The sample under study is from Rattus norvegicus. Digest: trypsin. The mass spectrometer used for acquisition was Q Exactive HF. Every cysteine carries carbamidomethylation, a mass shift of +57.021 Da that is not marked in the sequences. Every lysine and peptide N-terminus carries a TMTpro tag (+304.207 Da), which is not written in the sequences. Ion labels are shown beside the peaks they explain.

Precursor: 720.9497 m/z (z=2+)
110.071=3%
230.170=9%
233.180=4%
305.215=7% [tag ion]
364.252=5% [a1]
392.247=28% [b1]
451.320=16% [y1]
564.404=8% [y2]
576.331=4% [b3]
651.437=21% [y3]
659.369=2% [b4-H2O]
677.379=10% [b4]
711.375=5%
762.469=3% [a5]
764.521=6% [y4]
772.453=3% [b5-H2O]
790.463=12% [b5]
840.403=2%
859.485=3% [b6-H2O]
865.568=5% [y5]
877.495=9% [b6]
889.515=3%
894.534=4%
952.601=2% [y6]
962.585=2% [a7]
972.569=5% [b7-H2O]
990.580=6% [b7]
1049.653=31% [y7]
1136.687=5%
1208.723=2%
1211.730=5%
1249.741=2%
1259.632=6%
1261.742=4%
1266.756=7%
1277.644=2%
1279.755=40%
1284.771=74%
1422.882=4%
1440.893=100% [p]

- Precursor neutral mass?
  1439.885 Da, obtained as 2 × (m/z − 1.00728).

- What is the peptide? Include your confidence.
  SPSTISLK
ID confidence: confident

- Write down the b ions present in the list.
  b1, b3, b4, b5, b6 and b7.

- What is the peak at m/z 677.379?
  It is b4 at m/z 677.379: the first 4 residues (SPST), charge 1+.

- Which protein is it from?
  Protein piccolo (Pclo, Q9JKS6), residues 125 to 132.

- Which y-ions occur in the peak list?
  y1, y2, y3, y4, y5, y6 and y7.